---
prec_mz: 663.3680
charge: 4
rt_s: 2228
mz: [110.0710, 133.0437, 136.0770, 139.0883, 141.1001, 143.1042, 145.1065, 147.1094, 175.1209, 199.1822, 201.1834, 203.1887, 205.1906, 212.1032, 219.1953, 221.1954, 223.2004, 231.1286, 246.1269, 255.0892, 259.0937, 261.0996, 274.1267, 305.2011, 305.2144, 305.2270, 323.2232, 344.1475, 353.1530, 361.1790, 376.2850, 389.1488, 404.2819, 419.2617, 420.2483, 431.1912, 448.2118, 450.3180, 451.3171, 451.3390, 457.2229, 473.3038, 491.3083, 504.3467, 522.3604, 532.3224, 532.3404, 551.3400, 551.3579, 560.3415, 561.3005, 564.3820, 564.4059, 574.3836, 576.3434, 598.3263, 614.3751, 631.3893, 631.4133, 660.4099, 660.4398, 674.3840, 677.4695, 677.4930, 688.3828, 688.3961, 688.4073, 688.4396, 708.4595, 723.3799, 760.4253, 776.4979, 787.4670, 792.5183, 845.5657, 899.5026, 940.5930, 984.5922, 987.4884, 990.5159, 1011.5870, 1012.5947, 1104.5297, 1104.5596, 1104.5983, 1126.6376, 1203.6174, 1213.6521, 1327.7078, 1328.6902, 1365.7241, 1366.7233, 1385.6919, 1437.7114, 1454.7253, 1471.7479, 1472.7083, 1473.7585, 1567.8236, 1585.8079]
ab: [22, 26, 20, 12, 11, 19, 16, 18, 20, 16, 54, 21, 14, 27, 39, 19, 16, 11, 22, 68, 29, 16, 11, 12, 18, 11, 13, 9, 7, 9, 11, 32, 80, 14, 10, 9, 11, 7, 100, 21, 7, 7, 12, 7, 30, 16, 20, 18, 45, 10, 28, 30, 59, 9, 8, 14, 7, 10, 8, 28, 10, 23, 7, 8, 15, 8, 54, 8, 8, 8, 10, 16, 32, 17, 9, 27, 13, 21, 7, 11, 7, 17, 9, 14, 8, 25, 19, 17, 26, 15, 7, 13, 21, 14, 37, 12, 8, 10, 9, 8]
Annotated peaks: y1 (451.3171); b1 (404.2819); y2 (564.4059); b3 (688.4073); b2 (551.3579); b11-H2O (1454.7253); internal C[+57.0215]LD (389.1488); a3 (660.4099); b5 (899.5026); immonium C(cam) (133.0437); b7 (1126.6376); immonium H (110.0710); b10 (1385.6919); a6 (984.5922); whole tag (305.2144); y4 (792.5183); b6 (1012.5947); b8 (1213.6521); b9 (1328.6902); b8-H2O++ (598.3263); a1 (376.2850); b12-H2O (1567.8236); y3 (677.4930); b12 (1585.8079); b15++ (987.4884)
Suggested sequence: [+304.2054]-VFHPNINSN[+0.9840]GSIC[+57.0215]LDILK[+304.2054], probable, 90%
PTMs: an iTRAQ 8-plex tag on the N-terminus, deamidation on N9, carbamidomethylation on C13 and an iTRAQ 8-plex tag on K18
Elemental formula: C104[13C]14H192N30[15N]2O34S
Share of listed intensity explained: 38%
Cleavages seen: 14 of 17
Precursor neutral mass: 2649.443 Da
Order not fixed by the main ion series: P4-N5, S11-I12, C13-L14

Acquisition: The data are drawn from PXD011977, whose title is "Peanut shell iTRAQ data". Sample organism: Arachis hypogaea. The sample: run type: fraction series; material: shell; extract: high-pH reversed-phase peptide fraction; itraq channels: mixed treatment conditions. Protein cleavage by trypsin. Note that the instrument was TripleTOF 5600.